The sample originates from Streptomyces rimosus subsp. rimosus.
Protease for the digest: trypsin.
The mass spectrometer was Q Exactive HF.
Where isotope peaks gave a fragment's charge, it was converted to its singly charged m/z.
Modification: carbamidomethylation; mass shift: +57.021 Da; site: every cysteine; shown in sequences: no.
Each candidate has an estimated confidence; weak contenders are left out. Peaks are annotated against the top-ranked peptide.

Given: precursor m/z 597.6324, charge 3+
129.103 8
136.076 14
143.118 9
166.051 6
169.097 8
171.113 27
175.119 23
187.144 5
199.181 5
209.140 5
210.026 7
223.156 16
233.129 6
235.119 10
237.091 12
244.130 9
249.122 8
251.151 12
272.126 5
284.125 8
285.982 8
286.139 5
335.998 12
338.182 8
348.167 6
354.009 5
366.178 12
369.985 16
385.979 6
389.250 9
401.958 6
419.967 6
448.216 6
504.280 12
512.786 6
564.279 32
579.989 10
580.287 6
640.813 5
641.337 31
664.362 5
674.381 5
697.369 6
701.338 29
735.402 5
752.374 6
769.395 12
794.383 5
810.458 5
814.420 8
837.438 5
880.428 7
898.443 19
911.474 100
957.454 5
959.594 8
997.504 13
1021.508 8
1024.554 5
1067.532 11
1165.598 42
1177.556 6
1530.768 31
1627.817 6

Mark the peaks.
175.119: y1, 389.250: y3, 504.280: y4, 641.337: y5, 769.395: y6, 898.443: y7, 997.504: y8, 1165.598: y10, 640.813: y11^2, 697.369: y12^2, 1530.768: y13, 1627.817: y14, 814.420: y14^2, 794.383: b7, 244.130: y4-NH3^2, 752.374: y6-NH3, 880.428: y7-H2O, 233.129: a2, 284.125: internal-DPA, 366.178: internal-HID, 136.076: Y immonium

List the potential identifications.
YPHIDPAVEQHDLTR, probability 99%

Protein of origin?
dCTP deaminase, dUMP-forming (dcd, A0ABY3Z410), residues 48 to 62.